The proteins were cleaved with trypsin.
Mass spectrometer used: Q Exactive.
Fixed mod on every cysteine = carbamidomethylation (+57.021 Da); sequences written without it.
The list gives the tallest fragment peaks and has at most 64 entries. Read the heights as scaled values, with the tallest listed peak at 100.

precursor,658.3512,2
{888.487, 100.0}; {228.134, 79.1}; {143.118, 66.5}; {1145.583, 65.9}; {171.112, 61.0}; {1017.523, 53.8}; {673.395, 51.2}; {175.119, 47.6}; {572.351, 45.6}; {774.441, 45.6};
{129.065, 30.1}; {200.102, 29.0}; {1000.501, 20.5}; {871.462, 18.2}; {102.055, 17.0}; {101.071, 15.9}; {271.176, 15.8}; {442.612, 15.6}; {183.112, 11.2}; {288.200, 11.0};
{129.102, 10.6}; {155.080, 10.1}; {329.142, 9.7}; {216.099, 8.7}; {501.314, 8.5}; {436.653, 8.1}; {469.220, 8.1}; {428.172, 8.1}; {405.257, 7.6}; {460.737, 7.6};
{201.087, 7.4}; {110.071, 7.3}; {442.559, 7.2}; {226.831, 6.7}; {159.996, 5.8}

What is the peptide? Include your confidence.
VAGAENTTANVLR
Match probability: 0.99

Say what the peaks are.
y1 +R 175.119, y2 +L 288.200, y4 +NV 501.314, y5 +A 572.351, y6 +T 673.395, y7 +T 774.441, y8 +N 888.487, y9 +E 1017.523, y11 +GA 1145.583, b2 +VA 171.112, b3 +G 228.134, y2-NH3 271.176, y8-NH3 871.462, y9-NH3 1000.501, a2 143.118, int(AG-CO) 101.071, int(AG) 129.065, int(AGA) 200.102, int(AE) 201.087, int(NT) 216.099, int(AGAE) 329.142, Imm-E 102.055

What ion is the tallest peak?
That peak, m/z 888.487, is y8: the last 8 residues (NTTANVLR), charge 1+.

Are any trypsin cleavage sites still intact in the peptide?
Missed sites: 0.

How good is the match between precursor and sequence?
The calculated value is m/z 658.3519, and the resulting error is -1.0 ppm.